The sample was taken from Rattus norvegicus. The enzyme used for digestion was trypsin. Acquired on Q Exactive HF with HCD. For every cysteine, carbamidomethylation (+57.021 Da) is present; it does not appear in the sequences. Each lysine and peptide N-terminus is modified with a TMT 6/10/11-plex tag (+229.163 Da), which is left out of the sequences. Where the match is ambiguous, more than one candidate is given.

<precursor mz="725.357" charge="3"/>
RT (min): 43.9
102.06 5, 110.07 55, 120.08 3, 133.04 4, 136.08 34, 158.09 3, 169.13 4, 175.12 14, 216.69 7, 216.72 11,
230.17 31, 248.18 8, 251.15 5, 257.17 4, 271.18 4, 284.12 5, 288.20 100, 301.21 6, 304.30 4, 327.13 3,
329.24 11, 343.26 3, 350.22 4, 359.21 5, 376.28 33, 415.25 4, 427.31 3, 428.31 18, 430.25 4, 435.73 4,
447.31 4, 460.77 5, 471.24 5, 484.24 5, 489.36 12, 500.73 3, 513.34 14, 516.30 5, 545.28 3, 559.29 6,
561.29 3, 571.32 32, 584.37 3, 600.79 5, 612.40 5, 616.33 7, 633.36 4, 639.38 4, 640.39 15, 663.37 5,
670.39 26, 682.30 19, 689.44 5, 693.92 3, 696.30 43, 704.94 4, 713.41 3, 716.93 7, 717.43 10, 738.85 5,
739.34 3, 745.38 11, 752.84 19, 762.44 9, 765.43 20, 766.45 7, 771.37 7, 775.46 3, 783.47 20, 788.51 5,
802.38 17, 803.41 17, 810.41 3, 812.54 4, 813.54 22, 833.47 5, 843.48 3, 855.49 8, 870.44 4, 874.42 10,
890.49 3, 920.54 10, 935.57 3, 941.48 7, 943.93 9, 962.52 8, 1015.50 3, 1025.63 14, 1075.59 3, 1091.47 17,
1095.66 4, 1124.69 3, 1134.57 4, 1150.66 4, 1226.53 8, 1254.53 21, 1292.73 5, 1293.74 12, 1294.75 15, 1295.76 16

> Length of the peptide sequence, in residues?
Residue count: 16.

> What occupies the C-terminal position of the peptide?
Residue: arginine (R).

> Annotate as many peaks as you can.
y1 +R at 175.12, y2 +L at 288.20, y5 +PAD at 571.32, y6 +V at 670.39, y7 +L at 783.47, y8 +H at 920.54, y8^2 at 460.77, b1 +E at 359.21, b2 +A at 430.25, b3 +W at 616.33, b4 +E at 745.38, b5 +E at 874.42, b7 +CG at 1091.47, b8 +Y at 1254.53, b9^2 +H at 696.30, b10^2 +L at 752.84, b11^2 +V at 802.38, b14^2 +PAD at 943.93, y1-NH3 at 158.09, y2-NH3 at 271.18, y7-NH3 at 766.45, internal HL at 251.15, internal PAD at 284.12, internal HLV at 350.22, Imm-E at 102.06, Imm-H at 110.07, Imm-C(cam) at 133.04, Imm-Y at 136.08, cleaved tag at 230.17

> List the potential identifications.
EAWEECGYHLVPADLR (prob. 0.99)
Likely also present: ANTFVAELK [z=2] - y1 at 376.28, b2 at 415.25, y2 at 489.36, b3 at 516.30, b4 at 663.37, y4 at 689.44, b5 at 762.44, y5 at 788.51, b6 at 833.47, y6 at 935.57, b7 at 962.52, y8 at 1150.66